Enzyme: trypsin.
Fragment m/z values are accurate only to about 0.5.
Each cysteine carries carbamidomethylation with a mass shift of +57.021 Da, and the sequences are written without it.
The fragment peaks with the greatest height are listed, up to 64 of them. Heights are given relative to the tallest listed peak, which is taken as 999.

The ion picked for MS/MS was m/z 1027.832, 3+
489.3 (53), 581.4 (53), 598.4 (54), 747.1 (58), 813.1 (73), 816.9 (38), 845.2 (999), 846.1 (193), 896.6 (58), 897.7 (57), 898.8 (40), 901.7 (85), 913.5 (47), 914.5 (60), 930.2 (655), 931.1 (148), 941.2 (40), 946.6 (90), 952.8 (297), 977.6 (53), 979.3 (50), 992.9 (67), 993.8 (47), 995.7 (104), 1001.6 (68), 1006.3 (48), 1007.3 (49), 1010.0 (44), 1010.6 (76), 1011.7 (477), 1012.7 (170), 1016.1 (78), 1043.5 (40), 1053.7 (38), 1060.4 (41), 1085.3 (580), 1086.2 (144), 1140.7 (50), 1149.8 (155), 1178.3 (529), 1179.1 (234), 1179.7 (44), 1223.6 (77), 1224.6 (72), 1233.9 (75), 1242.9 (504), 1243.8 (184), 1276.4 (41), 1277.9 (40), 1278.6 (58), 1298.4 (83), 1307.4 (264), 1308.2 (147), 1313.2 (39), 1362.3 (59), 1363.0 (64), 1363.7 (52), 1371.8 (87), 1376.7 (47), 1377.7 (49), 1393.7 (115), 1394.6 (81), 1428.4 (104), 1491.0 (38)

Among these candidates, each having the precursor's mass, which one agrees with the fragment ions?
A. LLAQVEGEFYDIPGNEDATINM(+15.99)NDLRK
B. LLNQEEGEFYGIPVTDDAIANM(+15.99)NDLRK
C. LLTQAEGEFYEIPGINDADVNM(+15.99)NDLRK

(B)
The b and y ion matches total 1 for A, 21 for B and 5 for C.

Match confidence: 99%
Peaks accounted for:
  489.3 y8++
  598.4 b5
  747.1 y13++
  845.2 y15++
  901.7 y16++
  913.5 b8
  930.2 y17++
  946.6 y25-H2O+++
  952.8 y25+++
  977.6 y8
  1011.7 y18++
  1043.5 b9-NH3
  1060.4 b9
  1085.3 y19++
  1149.8 y20++
  1178.3 y21++
  1223.6 b10
  1224.6 b10 M+1
  1242.9 y22++
  1298.4 y23-H2O++
  1307.4 y23++
  1376.7 b12-NH3
  1377.7 b12-NH3 M+1
  1393.7 b12
  1394.6 b12 M+1
  1428.4 y25++